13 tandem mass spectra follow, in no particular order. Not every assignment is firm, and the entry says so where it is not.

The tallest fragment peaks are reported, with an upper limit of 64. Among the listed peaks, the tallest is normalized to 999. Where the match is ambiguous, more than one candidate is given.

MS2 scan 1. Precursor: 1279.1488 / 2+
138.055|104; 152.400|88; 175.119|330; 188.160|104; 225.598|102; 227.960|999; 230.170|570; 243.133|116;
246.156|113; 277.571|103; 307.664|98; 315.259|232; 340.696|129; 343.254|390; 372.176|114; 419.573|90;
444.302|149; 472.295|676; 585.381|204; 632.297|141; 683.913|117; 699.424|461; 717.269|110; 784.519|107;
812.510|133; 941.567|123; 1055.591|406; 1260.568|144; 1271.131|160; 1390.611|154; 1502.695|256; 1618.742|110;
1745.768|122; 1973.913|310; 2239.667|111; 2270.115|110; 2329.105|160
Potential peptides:
1. (tmt)-LELNIQDLEEQLEEE(cam)EAAR | 35%
2. (tmt)-LELNIQDLEEQLEEEE(cam)AAR | 35%
Assigned peaks for the leading candidate:
- y1, 175.119
- tag ion, 230.170
- int(EL), 243.133
- y2, 246.156
- a1, 315.259
- b1, 343.254
- int(LEE), 372.176
- a2, 444.302
- b2, 472.295
- b3, 585.381
- y5, 632.297
- b4, 699.424
- b5, 812.510
- b7, 1055.591
- y10, 1260.568
- y12, 1502.695
- y14, 1745.768

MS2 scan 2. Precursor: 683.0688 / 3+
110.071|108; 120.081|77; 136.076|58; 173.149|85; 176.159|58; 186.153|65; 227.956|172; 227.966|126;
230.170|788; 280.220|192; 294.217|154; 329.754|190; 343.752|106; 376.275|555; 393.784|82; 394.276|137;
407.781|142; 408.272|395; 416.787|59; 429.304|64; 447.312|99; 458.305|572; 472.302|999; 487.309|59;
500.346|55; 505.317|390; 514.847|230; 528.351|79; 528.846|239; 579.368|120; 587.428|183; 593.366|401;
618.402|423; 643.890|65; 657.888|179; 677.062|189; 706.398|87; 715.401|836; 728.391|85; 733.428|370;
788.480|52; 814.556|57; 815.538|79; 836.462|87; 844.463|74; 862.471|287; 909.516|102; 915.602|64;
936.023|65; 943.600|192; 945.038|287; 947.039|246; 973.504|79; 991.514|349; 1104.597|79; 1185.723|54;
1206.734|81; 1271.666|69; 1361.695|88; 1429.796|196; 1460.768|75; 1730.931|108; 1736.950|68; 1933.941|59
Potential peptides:
1. (tmt)-K(tmt)VQ(deam)QIEEDLEK(tmt) | 65%
2. (tmt)-K(tmt)VQQ(deam)IEEDLEK(tmt) | 30%
Taxon: Drosophila melanogaster
Assigned peaks for the leading candidate:
- tag ion, 230.170
- b1(2+), 294.217
- b2(2+), 343.752
- y1, 376.275
- b3(2+), 408.272
- b4(2+), 472.302
- y2-18, 487.309
- y2, 505.317
- b5(2+), 528.846
- b1, 587.428
- b6(2+), 593.366
- y3, 618.402
- b7(2+), 657.888
- parent-18(3+), 677.062
- b8-18(2+), 706.398
- b8(2+), 715.401
- y4, 733.428
- b3, 815.538
- b10(2+), 836.462
- y5-18, 844.463
- y5, 862.471
- a4, 915.602
- b4, 943.600
- y6-18, 973.504
- y6, 991.514
- y7, 1104.597
- b6, 1185.723
- y9, 1361.695
- b8, 1429.796
- y10, 1460.768

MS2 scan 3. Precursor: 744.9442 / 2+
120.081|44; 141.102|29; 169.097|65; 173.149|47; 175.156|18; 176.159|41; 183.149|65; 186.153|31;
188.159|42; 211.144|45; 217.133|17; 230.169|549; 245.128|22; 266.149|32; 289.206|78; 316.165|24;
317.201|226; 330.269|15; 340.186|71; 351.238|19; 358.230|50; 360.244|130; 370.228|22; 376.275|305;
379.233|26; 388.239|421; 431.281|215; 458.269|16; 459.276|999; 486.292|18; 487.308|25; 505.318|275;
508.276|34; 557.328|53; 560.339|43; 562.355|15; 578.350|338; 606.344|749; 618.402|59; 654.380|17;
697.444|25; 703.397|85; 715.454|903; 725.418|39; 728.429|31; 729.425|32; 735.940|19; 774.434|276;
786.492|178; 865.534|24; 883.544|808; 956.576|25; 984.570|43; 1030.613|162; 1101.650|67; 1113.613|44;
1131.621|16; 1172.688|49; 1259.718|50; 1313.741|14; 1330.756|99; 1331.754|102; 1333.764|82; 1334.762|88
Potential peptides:
1. (tmt)-SAAFPAPIEK(tmt) | 99%
Mods: a TMT 6/10/11-plex tag on the N-terminus and a TMT 6/10/11-plex tag on K10; Molecular formula: C64[13C]8H115N13[15N]2O18; Mass error: -1.0 ppm; Explained intensity: 89%
Assigned peaks:
- F immonium, 120.081
- int(PA-28), 141.102
- int(PA), 169.097
- int(PI-28), 183.149
- int(PI), 211.144
- int(FP-28), 217.133
- tag ion, 230.169
- int(FP), 245.128
- int(PAP), 266.149
- a1, 289.206
- int(AFP), 316.165
- b1, 317.201
- int(PIE), 340.186
- a2, 360.244
- b2-18, 370.228
- y1, 376.275
- int(PAPI), 379.233
- b2, 388.239
- a3, 431.281
- b3, 459.276
- y2-18, 487.308
- y2, 505.318
- int(PAPIE), 508.276
- a4, 578.350
- b4, 606.344
- y3, 618.402
- y4-18, 697.444
- b5, 703.397
- y4, 715.454
- parent-18(2+), 735.940
- b6, 774.434
- y5, 786.492
- y6-18, 865.534
- y6, 883.544
- a8, 956.576
- b8, 984.570
- y7, 1030.613
- y8, 1101.650
- b9, 1113.613
- y9, 1172.688

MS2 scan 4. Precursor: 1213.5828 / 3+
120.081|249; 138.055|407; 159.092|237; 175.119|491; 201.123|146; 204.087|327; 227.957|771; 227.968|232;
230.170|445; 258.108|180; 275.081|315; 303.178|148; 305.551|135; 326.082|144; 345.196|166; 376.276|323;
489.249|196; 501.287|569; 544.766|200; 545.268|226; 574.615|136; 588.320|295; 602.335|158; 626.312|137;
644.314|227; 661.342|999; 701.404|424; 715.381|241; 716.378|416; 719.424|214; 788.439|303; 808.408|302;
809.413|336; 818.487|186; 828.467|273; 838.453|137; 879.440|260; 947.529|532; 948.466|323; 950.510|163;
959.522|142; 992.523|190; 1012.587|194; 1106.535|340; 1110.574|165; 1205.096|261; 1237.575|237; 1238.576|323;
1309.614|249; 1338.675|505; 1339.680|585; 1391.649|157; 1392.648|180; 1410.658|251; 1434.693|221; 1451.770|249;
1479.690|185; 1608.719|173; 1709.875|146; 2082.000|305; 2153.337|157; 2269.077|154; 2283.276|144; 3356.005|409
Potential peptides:
1. (tmt)-GVDSISC(cam)TGMATIC(cam)NMGAEIGATTSLFPFNQR at M+3 | 90%
Mods: a TMT 6/10/11-plex tag on the N-terminus, carbamidomethylation on C7 and carbamidomethylation on C14; Molecular formula: C150[13C]4H248N41[15N]O51S4; Explained intensity: 44%; Taxon: Drosophila melanogaster
Assigned peaks:
- F immonium, 120.081
- y1, 175.119
- tag ion, 230.170
- int(GAE), 258.108
- y2, 303.178
- b3, 501.287
- b4, 588.320
- y5-17, 644.314
- y5, 661.342
- b5, 701.404
- b6, 788.439
- y6, 808.408
- y6 M+1, 809.413
- b7, 948.466
- b9, 1106.535
- b10, 1237.575
- b10 M+1, 1238.576
- y12, 1338.675
- y12 M+1, 1339.680
- b12-18, 1391.649
- b12-18 M+1, 1392.648
- y13, 1451.770

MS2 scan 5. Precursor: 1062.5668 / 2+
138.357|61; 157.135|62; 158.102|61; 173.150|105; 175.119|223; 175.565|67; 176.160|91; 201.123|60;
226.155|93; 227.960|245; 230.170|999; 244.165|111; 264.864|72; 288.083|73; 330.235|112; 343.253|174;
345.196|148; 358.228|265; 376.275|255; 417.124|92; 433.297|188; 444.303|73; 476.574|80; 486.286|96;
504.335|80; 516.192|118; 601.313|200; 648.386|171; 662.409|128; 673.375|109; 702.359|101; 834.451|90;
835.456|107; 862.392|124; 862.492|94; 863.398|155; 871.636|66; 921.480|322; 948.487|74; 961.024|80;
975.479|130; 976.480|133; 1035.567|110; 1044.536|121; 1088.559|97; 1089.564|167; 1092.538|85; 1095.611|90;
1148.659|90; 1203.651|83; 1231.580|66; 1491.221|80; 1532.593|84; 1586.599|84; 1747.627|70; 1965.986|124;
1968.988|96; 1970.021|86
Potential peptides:
1. (tmt)-QQDTC(cam)ILISGESGAGK(tmt) at M+2 | 99%
Mods: a TMT 6/10/11-plex tag on the N-terminus, carbamidomethylation on C5 and a TMT 6/10/11-plex tag on K16; Molecular formula: C83[13C]8H154N22[15N]2O31S; Explained intensity: 50%; Taxon: Drosophila melanogaster
Assigned peaks:
- tag ion, 230.170
- a1, 330.235
- b1, 358.228
- y1, 376.275
- y2, 433.297
- b2, 486.286
- y3, 504.335
- b3, 601.313
- y5, 648.386
- b4, 702.359
- y7, 834.451
- y7 M+1, 835.456
- b5, 862.392
- b5 M+1, 863.398
- y8, 921.480
- b6, 975.479
- b6 M+1, 976.480
- b7, 1088.559
- b7 M+1, 1089.564

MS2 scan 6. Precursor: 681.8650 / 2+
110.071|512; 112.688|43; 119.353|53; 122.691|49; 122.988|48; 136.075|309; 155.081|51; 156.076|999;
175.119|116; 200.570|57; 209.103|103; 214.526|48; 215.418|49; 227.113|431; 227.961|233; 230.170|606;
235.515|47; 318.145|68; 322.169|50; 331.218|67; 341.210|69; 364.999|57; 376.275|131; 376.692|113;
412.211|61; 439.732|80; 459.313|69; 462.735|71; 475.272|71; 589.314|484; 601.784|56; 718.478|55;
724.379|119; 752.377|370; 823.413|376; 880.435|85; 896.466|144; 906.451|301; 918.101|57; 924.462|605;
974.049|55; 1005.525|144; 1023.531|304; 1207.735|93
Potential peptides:
1. (tmt)-TSGNYATVIAH | 99%
Mods: a TMT 6/10/11-plex tag on the N-terminus; Molecular formula: C57[13C]4H96N15[15N]O19; Mass error: +0.9 ppm; Explained intensity: 75%
Assigned peaks:
- H immonium, 110.071
- Y immonium, 136.075
- y1, 156.076
- y2-18, 209.103
- y2, 227.113
- tag ion, 230.170
- b1, 331.218
- b3, 475.272
- b4, 589.314
- a5, 724.379
- b5, 752.377
- b6, 823.413
- a7, 896.466
- b7-18, 906.451
- b7, 924.462
- b8-18, 1005.525
- b8, 1023.531

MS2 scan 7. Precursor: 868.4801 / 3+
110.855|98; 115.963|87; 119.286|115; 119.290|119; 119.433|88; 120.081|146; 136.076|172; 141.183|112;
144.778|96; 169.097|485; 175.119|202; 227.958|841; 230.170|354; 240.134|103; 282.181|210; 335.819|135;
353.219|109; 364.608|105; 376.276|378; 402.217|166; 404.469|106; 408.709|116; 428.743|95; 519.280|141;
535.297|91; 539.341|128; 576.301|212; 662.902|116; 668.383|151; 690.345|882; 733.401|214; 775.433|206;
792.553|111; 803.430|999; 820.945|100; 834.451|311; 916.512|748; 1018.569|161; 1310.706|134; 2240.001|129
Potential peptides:
1. (tmt)-SMAGNIIPAIATTNAITAGISVMR at M+1 | 85%
Mods: a TMT 6/10/11-plex tag on the N-terminus; Molecular formula: C109[13C]4H197N30[15N]O34S2; Explained intensity: 56%; Taxon: Drosophila melanogaster
Assigned peaks:
- int(PA), 169.097
- y1, 175.119
- tag ion, 230.170
- int(IPA), 282.181
- int(PAIA), 353.219
- b3, 519.280
- b4, 576.301
- b5, 690.345
- y7, 733.401
- a6, 775.433
- b6, 803.430
- y8, 834.451
- b7, 916.512
- y10, 1018.569

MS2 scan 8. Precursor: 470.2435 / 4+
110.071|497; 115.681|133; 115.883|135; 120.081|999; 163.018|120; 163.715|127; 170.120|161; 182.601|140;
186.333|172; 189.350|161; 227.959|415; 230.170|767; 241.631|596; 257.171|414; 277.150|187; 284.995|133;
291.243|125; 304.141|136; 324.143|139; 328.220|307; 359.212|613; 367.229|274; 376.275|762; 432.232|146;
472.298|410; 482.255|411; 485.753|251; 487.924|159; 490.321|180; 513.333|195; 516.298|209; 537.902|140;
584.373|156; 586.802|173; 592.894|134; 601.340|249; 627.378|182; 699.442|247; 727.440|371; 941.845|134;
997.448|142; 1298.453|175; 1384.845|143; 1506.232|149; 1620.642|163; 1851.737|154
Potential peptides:
1. (tmt)-HDAFETDFTAHK(tmt) at M+1 | 90%
Mods: a TMT 6/10/11-plex tag on the N-terminus and a TMT 6/10/11-plex tag on K12; Molecular formula: C79[13C]8H127N19[15N]2O25; Explained intensity: 43%; Taxon: Drosophila melanogaster
Assigned peaks:
- H immonium, 110.071
- F immonium, 120.081
- tag ion, 230.170
- b2(2+), 241.631
- y2(2+), 257.171
- b3(2+), 277.150
- b1, 367.229
- y1, 376.275
- b2, 482.255
- y2, 513.333
- y3, 584.373

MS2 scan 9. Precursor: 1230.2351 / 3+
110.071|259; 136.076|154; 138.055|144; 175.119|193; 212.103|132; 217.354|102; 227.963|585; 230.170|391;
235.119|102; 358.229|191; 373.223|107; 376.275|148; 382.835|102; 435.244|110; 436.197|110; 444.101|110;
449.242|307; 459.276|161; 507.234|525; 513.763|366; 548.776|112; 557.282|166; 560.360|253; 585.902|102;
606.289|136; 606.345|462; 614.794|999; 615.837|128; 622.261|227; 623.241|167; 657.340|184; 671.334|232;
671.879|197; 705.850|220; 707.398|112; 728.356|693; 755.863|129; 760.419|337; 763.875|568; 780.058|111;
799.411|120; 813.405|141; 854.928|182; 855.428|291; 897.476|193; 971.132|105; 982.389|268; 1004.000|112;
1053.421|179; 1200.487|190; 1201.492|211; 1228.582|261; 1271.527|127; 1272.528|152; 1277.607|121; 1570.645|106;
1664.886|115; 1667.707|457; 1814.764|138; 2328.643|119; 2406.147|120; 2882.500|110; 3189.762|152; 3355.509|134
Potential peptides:
1. (tmt)-QTFPGHESDINAVTFFPNGQAFATGSDDATC(cam)R at M+1 | 99%
Mods: a TMT 6/10/11-plex tag on the N-terminus and carbamidomethylation on C31; Molecular formula: C157[13C]4H236N43[15N]O54S; Explained intensity: 67%; Taxon: Drosophila melanogaster
Assigned peaks:
- H immonium, 110.071
- y1, 175.119
- int(PN), 212.103
- tag ion, 230.170
- b1, 358.229
- y3, 436.197
- b6(2+), 449.242
- b2, 459.276
- y4, 507.234
- b7(2+), 513.763
- b8(2+), 557.282
- b3, 606.345
- b9(2+), 614.794
- y5, 622.261
- int(PGHESD), 623.241
- b10(2+), 671.334
- b11(2+), 728.356
- b5, 760.419
- b12(2+), 763.875
- b13(2+), 813.405
- b14-18(2+), 854.928
- b14-18(2+) M+1, 855.428
- b6, 897.476
- y9, 982.389
- y10, 1053.421
- y11, 1200.487
- y11 M+1, 1201.492
- b9, 1228.582
- y12, 1271.527
- y12 M+1, 1272.528
- y15, 1570.645
- y16, 1667.707
- y17, 1814.764

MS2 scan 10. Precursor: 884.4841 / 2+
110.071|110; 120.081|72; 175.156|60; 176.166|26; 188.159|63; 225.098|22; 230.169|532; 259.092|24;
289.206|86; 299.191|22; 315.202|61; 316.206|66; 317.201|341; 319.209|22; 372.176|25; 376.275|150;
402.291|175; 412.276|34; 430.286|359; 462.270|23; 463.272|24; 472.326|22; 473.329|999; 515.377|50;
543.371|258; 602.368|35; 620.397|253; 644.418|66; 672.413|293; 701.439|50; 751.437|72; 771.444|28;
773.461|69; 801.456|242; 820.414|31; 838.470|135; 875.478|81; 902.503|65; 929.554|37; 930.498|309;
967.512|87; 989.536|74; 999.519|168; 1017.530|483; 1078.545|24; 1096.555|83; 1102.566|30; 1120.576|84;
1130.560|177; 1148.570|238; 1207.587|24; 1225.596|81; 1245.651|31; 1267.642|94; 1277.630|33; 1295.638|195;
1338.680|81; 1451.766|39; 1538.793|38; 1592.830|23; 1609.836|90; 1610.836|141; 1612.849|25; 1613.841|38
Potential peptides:
1. (tmt)-SILEEESMFPK(tmt) | 99%
Mods: a TMT 6/10/11-plex tag on the N-terminus and a TMT 6/10/11-plex tag on K11; Molecular formula: C74[13C]8H132N14[15N]2O24S; Mass error: +0.4 ppm; Explained intensity: 86%
Assigned peaks:
- F immonium, 120.081
- tag ion, 230.169
- int(EE), 259.092
- a1, 289.206
- b1, 317.201
- int(LEE), 372.176
- y1, 376.275
- a2, 402.291
- b2-18, 412.276
- b2, 430.286
- y2, 473.329
- a3, 515.377
- b3, 543.371
- y3, 620.397
- a4, 644.418
- b4, 672.413
- y4, 751.437
- a5, 773.461
- b5, 801.456
- y5, 838.470
- parent-18(2+), 875.478
- a6, 902.503
- b6, 930.498
- y6, 967.512
- a7, 989.536
- b7-18, 999.519
- b7, 1017.530
- y7-18, 1078.545
- y7, 1096.555
- a8, 1120.576
- b8-18, 1130.560
- b8, 1148.570
- y8-18, 1207.587
- y8, 1225.596
- a9, 1267.642
- b9-18, 1277.630
- b9, 1295.638
- y9, 1338.680
- y10, 1451.766

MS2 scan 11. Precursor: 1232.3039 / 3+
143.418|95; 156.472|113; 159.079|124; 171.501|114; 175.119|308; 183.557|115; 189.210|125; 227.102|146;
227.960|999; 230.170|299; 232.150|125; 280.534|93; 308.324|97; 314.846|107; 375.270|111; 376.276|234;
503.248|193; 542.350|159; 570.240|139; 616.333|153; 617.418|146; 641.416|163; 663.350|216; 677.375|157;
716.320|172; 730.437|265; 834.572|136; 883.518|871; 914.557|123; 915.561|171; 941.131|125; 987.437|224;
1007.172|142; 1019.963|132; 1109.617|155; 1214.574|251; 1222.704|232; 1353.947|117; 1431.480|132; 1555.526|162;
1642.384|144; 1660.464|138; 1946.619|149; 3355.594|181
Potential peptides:
1. (tmt)-AQIVGGGAPEIEM(ox)ALQLAALAQTVEGVDAYC(cam)FR at M+1 | 90%
Mods: a TMT 6/10/11-plex tag on the N-terminus, oxidation on M13 and carbamidomethylation on C31; Molecular formula: C159[13C]4H262N41[15N]O51S2; Explained intensity: 30%; Taxon: Drosophila melanogaster
Assigned peaks:
- y1, 175.119
- tag ion, 230.170
- b3, 542.350
- b4, 641.416
- y5, 716.320
- b8, 883.518
- y8, 987.437
- b10, 1109.617
- b11, 1222.704

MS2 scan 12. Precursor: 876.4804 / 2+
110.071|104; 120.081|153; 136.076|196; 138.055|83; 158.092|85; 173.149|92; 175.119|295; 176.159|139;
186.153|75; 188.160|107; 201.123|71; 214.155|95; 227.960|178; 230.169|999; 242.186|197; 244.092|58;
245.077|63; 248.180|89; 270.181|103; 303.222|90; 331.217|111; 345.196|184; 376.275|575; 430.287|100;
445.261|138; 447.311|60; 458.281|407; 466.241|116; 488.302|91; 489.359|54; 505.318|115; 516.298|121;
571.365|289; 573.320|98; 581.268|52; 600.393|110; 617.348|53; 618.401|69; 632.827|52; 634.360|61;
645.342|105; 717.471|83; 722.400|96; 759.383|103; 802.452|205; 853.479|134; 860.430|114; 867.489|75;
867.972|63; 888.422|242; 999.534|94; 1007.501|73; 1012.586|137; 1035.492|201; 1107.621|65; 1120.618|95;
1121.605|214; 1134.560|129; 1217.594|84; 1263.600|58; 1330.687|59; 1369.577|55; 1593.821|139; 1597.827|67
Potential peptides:
1. (tmt)-TNAENEFVT(fo)IK(tmt) | 90%
Mods: a TMT 6/10/11-plex tag on the N-terminus, formylation on T9 and a TMT 6/10/11-plex tag on K11; Molecular formula: C72[13C]8H128N16[15N]2O25; Mass error: -2.5 ppm; Explained intensity: 43%; Taxon: Homo sapiens
Assigned peaks:
- F immonium, 120.081
- tag ion, 230.169
- a1, 303.222
- b1, 331.217
- y1, 376.275
- b2, 445.261
- a3, 488.302
- y2, 489.359
- b3, 516.298
- y3-18, 600.393
- a4, 617.348
- y3, 618.401
- b4, 645.342
- y4, 717.471
- b5, 759.383
- a6, 860.430
- parent-17(2+), 867.972
- b6, 888.422
- a7, 1007.501
- b7, 1035.492
- y7, 1107.621
- b8, 1134.560
- b9, 1263.600

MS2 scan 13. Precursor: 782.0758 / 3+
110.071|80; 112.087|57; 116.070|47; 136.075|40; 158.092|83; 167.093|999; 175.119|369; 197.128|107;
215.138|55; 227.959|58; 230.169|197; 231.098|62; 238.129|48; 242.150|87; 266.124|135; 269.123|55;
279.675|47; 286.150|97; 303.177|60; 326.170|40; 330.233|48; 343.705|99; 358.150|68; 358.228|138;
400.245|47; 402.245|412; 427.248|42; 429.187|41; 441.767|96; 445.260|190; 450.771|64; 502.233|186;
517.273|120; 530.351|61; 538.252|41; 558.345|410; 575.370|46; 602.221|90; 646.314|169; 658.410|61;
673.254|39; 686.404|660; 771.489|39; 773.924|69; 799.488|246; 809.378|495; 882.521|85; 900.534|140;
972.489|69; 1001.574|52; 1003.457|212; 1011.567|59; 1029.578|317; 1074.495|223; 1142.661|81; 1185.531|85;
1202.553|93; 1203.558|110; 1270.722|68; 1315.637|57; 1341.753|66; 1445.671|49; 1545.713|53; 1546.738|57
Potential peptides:
1. (tmt)-QSLQLTELQAH(cam)YEDVQR | 90%
Mods: a TMT 6/10/11-plex tag on the N-terminus and carbamidomethylation on H11; Molecular formula: C98[13C]4H163N28[15N]O34; Mass error: +1.4 ppm; Explained intensity: 76%; Taxon: Drosophila melanogaster
Assigned peaks:
- H immonium, 110.071
- R-17 immonium, 112.087
- Y immonium, 136.075
- y1-17, 158.092
- y1, 175.119
- int(LT-18), 197.128
- int(LT), 215.138
- tag ion, 230.169
- int(TE), 231.098
- int(AH(cam)-28), 238.129
- int(LQ), 242.150
- int(AH(cam)), 266.124
- y2-17, 286.150
- y2, 303.177
- a1, 330.233
- int(H(cam)Y), 358.150
- b1, 358.228
- y3, 402.245
- b2-18, 427.248
- int(AH(cam)Y), 429.187
- b2, 445.260
- y7(2+), 502.233
- y4, 517.273
- a3, 530.351
- b3, 558.345
- int(H(cam)YED), 602.221
- y5, 646.314
- a4, 658.410
- b4, 686.404
- a5, 771.489
- b5, 799.488
- y6, 809.378
- b6-18, 882.521
- b6, 900.534
- y7, 1003.457
- b7-18, 1011.567
- b7, 1029.578
- y8, 1074.495
- b8, 1142.661
- y9-17, 1185.531
- y9, 1202.553
- y9 M+1, 1203.558
- b9, 1270.722
- y10, 1315.637
- b10, 1341.753

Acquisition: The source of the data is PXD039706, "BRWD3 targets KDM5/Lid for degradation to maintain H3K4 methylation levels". The sample was prepared from Drosophila melanogaster. The study asks how the Cul4-DDB1 substrate receptor BRWD3 controls H3K4 methylation in Drosophila. Anti-HA immunoprecipitates from embryos expressing BRWD3-HA and from Oregon-R control embryos (three biological replicates each) were TMT-labelled, pooled and analysed together to find BRWD3 interactors. The sample: material: embryos; time: 18-24 h after egg laying; extract: anti-HA immunoprecipitation; mixed conditions: BRWD3-HA IP and Oregon-R control IP, 3 replicates each. enzyme=trypsin. The instrument was Orbitrap Fusion, and the fragmentation method was HCD.